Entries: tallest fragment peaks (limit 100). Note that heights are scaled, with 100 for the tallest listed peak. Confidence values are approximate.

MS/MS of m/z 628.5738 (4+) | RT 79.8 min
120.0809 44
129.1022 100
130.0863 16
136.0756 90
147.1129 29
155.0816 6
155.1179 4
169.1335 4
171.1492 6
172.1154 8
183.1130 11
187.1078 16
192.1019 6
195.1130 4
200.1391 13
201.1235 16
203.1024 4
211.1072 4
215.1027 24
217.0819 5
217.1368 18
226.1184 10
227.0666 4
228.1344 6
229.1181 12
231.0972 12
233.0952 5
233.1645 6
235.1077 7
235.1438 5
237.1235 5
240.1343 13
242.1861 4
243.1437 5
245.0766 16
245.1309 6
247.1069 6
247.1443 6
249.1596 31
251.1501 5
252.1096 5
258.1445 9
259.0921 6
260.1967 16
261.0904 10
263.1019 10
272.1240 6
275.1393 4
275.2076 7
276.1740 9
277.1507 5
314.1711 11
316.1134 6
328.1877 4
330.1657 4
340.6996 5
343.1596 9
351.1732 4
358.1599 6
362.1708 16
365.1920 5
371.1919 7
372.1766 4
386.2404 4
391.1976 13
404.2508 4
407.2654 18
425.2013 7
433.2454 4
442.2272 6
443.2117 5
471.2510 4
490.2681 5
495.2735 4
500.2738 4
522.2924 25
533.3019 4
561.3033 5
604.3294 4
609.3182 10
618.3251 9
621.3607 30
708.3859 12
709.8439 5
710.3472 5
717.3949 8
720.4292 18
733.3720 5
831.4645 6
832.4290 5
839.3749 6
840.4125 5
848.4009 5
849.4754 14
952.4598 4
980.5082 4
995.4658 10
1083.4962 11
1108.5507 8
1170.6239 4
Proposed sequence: FKDVAGVDEAKEELMEVVDFLK
Estimated confidence: secure
PTMs: none
Theoretical neutral mass: 2510.2614 Da
Error: +1.8 ppm
Share of listed intensity explained: 44%
Backbone bonds with an ion: 15 of 21
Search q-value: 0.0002
Protein: ATP-dependent zinc metalloprotease FtsH (ftsH, Q73QH3)
Position in protein: 204-225
Residues the ladder does not order: F1-K2, D8-E13
Marked peaks: 147.1129 is y_1, 260.1967 is y_2, 407.2654 is y_3, 522.2924 is y_4, 621.3607 is y_5, 720.4292 is y_6, 849.4754 is y_7, 980.5082 is y_8, 276.1740 is b_2, 391.1976 is b_3, 490.2681 is b_4, 561.3033 is b_5, 618.3251 is b_6, 717.3949 is b_7, 709.8439 is b_13++, 129.1022 is y_1-H2O, 130.0863 is y_1-NH3, 242.1861 is y_2-H2O, 604.3294 is y_5-NH3, 831.4645 is y_7-H2O, 237.1235 is b_4-NH3++, 228.1344 is int(VAG), 272.1240 is int(GVD), 314.1711 is int(VVD), 316.1134 is int(DEA), 328.1877 is int(EVV), 343.1596 is int(DVAG), 362.1708 is int(VDF), 372.1766 is int(EEL), 443.2117 is int(EVVD), 500.2738 is int(KEEL), 120.0809 is Imm-F, 710.3472 is b_13++ 13C

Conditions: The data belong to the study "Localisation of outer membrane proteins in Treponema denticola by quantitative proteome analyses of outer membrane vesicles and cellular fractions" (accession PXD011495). Sample species: Treponema denticola ATCC 35405. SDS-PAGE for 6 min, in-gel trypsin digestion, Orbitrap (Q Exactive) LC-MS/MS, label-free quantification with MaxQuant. Protease for the digest: trypsin. The mass spectrometer was Q Exactive.